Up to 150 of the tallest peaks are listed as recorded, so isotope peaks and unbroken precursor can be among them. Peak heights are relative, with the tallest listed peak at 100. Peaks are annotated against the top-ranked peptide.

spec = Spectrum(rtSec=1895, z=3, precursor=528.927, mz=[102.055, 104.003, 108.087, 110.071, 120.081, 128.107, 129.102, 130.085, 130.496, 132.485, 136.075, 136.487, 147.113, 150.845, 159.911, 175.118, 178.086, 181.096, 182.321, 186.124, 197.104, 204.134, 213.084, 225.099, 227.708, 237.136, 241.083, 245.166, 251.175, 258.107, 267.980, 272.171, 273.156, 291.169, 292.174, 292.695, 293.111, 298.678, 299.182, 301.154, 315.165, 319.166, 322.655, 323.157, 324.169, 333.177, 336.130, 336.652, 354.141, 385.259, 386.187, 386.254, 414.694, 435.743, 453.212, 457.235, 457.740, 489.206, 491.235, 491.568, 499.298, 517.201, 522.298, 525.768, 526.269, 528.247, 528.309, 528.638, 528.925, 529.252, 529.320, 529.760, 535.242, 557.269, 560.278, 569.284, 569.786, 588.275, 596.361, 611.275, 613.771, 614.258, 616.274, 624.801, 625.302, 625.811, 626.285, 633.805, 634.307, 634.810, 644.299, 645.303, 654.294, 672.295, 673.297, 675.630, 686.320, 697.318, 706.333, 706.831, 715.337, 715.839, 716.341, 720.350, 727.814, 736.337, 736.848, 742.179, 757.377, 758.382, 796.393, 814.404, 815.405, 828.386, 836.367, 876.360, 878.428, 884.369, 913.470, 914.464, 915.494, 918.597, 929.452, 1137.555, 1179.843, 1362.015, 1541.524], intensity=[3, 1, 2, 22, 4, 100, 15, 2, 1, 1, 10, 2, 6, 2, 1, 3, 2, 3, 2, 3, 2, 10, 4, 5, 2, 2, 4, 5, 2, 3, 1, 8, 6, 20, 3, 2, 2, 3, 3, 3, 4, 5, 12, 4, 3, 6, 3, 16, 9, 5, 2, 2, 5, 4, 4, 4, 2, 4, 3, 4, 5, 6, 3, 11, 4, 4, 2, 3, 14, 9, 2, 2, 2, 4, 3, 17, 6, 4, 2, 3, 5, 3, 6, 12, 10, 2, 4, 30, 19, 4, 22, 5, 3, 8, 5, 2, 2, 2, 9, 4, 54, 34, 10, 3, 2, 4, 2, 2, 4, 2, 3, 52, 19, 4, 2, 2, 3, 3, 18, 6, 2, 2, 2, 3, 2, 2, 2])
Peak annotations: 147.11 y1 | 204.13 y2 | 333.18 y3 | 557.27 y5 | 644.30 y6 | 322.66 y6(2+) | 757.38 y7 | 814.40 y8 | 913.47 y9 | 457.24 y9(2+) | 525.77 y10(2+) | 1137.56 y11 | 569.28 y11(2+) | 633.81 y12(2+) | 715.34 y13(2+) | 319.17 b2 | 535.24 b4 | 672.30 b5 | 336.65 b5(2+) | 386.19 b6(2+) | 828.39 b7 | 414.69 b7(2+) | 129.10 y1-18 | 130.09 y1-17 | 186.12 y2-18 | 315.17 y3-18 | 453.21 y4-17 | 626.29 y6-18 | 796.39 y8-18 | 560.28 y11-18(2+) | 624.80 y12-18(2+) | 706.33 y13-18(2+) | 301.15 b2-18 | 128.11 a1 | 291.17 a2 | 528.93 parent(3+) | 197.10 int SH-28 | 225.10 int SH | 237.14 int HV | 293.11 int YE | 336.13 int ESH-18 | 354.14 int ESH | 517.20 int YESH | 102.06 immonium E | 110.07 immonium H | 136.08 immonium Y | 292.17 a2 iso1 | 323.16 y6(2+) iso1 | 457.74 y9(2+) iso1 | 526.27 y10(2+) iso1 | 569.79 y11(2+) iso1 | 625.30 y12-18(2+) iso1 | 634.31 y12(2+) iso1 | 634.81 y12(2+) iso2 | 645.30 y6 iso1 | 673.30 b5 iso1 | 706.83 y13-18(2+) iso1 | 715.84 y13(2+) iso1 | 716.34 y13(2+) iso2 | 758.38 y7 iso1 | 815.41 y8 iso1
Best hit: [Acetyl]-IYESHVGISSHEGK
Confidence: 0.99
Alternatives: none
Mods: acetylation on the N-terminus; Chemical formula: C69H105N19O24; Calculated mass: 1583.7580 Da; Bonds covered: 12 of 13; Protein match: 1,4-alpha-glucan-branching enzyme (GBE1, Q04446); Location: 199-212; Taxon: Homo sapiens; Precursor neutral mass: 1583.759 Da; Residues whose order the peaks leave open: S10-H11

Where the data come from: Sample organism: Homo sapiens. Digestion: trypsin. Note that fragmentation was by HCD.